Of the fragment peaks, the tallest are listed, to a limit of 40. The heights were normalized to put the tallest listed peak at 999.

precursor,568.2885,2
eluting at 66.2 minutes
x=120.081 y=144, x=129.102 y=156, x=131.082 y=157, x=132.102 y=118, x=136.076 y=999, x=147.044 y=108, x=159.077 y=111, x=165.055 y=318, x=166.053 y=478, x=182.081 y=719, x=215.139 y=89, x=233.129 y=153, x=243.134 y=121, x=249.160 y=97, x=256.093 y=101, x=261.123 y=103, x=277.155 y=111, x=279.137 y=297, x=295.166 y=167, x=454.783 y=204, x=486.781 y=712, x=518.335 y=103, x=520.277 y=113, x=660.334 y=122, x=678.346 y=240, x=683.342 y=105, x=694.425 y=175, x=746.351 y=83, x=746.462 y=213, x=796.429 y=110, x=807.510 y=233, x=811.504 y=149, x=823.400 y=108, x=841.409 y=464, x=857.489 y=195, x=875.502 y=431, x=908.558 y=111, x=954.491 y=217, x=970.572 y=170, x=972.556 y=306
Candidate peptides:
#1 GTDYKIYLY	99%
Modifications: none | Chemical formula: C55H78N10O16 | Mass error: +2.4 ppm | Bonds covered: 4 of 8 | Order not fixed by the main ion series: G1-T2, D3-I6
Assignments: 136.076 (Y immonium), 182.081 (y1), 841.409 (b7), 678.346 (b6), 954.491 (b8), 295.166 (y2), 131.082 (a2), 660.334 (b6-H2O), 520.277 (int DYKI), 277.155 (y2-H2O), 159.077 (b2), 823.400 (b7-H2O), 518.335 (int KIYL), 256.093 (b3-H2O)
Looks chimeric with: YPEVRIVLM[Oxidation], charge 2, m/z 568.31; its peaks: 166.053 (y1), 261.123 (b2), 279.137 (y2), 746.462 (y6), 857.489 (b7), 875.502 (y7), 970.572 (b8), 972.556 (y8)

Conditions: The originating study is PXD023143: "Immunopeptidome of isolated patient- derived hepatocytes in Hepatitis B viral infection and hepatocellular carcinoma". The sample under study is from Homo sapiens. Recorded for this sample: extract: HLA-I bound peptides (immunoprecipitation). Enzyme field: none; sample not digested. Spectra were acquired by HCD fragmentation; the instrument was Orbitrap Fusion Lumos.